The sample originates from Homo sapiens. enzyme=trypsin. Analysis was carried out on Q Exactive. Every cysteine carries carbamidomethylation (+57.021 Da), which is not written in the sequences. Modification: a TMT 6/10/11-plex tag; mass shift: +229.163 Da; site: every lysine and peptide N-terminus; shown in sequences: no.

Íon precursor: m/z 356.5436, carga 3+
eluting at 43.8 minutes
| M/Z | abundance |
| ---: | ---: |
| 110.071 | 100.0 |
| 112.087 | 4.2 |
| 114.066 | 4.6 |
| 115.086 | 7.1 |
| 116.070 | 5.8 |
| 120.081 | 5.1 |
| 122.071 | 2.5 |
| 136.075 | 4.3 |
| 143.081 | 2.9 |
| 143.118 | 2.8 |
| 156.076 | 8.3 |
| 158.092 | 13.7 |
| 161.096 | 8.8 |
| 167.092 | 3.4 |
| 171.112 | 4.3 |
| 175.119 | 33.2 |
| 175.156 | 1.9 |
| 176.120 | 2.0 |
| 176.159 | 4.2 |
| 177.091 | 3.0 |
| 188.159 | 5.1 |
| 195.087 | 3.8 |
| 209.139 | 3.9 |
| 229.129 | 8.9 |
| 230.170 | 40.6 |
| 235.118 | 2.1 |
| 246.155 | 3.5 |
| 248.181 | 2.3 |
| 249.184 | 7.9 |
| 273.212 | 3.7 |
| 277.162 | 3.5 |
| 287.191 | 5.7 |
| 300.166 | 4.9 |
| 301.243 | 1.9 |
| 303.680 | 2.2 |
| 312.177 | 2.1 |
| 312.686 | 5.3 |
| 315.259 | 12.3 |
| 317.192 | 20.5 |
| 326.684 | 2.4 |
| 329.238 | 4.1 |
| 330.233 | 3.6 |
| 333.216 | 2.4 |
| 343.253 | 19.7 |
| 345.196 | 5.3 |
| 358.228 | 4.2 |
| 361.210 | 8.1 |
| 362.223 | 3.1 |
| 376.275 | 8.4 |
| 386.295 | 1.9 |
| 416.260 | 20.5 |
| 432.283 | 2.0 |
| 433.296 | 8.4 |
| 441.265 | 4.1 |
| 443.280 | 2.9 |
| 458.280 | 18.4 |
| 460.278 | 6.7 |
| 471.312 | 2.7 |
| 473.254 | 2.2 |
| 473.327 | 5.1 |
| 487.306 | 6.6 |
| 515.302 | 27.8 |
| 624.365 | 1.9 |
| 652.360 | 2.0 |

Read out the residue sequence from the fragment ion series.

Precursor m/z 356.5436, charge 3+, neutral mass 1066.609 Da.

y series, C-terminal end first, starting from the mass of water plus a proton (19.018):
y1 175.119: +156.101 = R
y2 246.155: +71.036 = A
y3 317.192: +71.037 = A
y4 416.260: +99.068 = V
Difference between MH+ and the last y ion: 651.36 = a stretch of undetermined residues

The b-ion series, read from the N-terminus, with a start of 1.007 (one proton):
b1 343.253: +342.246 = L/I with the terminal +229.16
b2 458.280: +115.027 = maybe D
b3 515.302: +57.022 = G
b4 652.360: +137.058 = H

Sequence with mass gaps: L[115.027]GHVAAR. L stands for leucine or isoleucine, which have the same mass.

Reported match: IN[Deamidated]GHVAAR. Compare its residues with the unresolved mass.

115.027: N[Deamidated], 115.027 by calculation
Total: 1066.609 Da calculated, 1066.609 Da from the precursor.

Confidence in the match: secure
Fragment assignments:
y1: 175.119
y2: 246.155
y3: 317.192
y4: 416.260
y5^2+: 277.162
b1: 343.253
b2: 458.280
b3: 515.302
b4: 652.360
b4^2+: 326.684
y1-NH3: 158.092
y2-NH3: 229.129
y3-NH3: 300.166
a1: 315.259
a3: 487.306
a4: 624.365
internal AA-CO: 115.086
internal AA: 143.081
internal VA-CO: 143.118
internal GH-CO: 167.092
internal VA: 171.112
internal GH: 195.087
imm H: 110.071
imm R-NH3: 112.087
whole tag: 230.170
y1 isotope: 176.120